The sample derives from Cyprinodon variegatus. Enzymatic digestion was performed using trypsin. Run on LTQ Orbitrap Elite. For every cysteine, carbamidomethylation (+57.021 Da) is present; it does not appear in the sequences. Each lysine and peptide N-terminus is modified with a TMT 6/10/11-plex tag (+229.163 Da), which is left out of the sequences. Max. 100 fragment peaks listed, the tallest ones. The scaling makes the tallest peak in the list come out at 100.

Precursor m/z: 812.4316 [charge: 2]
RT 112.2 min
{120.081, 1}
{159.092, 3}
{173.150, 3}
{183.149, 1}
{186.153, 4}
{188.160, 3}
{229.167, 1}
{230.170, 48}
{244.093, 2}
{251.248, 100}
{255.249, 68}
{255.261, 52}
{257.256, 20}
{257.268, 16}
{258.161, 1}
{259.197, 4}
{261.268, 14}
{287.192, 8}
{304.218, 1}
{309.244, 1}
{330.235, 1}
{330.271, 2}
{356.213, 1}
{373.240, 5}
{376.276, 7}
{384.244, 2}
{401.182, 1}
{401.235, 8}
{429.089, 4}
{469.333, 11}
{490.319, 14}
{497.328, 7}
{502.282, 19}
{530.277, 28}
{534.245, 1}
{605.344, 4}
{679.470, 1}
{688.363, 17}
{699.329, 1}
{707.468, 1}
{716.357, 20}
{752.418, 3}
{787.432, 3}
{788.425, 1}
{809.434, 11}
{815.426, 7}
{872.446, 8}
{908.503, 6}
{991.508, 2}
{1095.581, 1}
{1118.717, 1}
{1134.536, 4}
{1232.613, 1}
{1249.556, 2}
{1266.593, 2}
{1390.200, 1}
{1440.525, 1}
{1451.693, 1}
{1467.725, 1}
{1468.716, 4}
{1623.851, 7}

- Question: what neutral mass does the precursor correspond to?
  Neutral mass = 2 × (m/z − 1.00728) = 1622.849 Da.

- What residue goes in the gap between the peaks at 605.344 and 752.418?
  gap=147.074; residue=phenylalanine (F); residue mass=147.068

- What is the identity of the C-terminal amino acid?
  K, lysine.

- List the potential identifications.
  GNEWVGFDNK
Probability correct: 0.99
Also possible: -

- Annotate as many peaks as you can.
  376.276,y1
490.319,y2
605.344,y3
752.418,y4
809.434,y5
908.503,y6
287.192,b1
401.235,b2
530.277,b3
716.357,b4
815.426,b5
872.446,b6
1134.536,b8
699.329,b4-NH3
259.197,a1
373.240,a2
502.282,a3
688.363,a4
787.432,a5
1623.851,p
120.081,imm F
159.092,imm W
230.170,intact tag

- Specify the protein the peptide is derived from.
  chitinase (A0A3Q2FGM2), residues 329 to 338; number of other genes with the same peptide: 2.

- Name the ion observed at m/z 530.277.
  The ion b3 accounts for m/z 530.277: the first 3 residues (GNE), charge 1+.

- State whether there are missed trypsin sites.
  No site was missed.

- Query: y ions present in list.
  y1, y2, y3, y4, y5 and y6.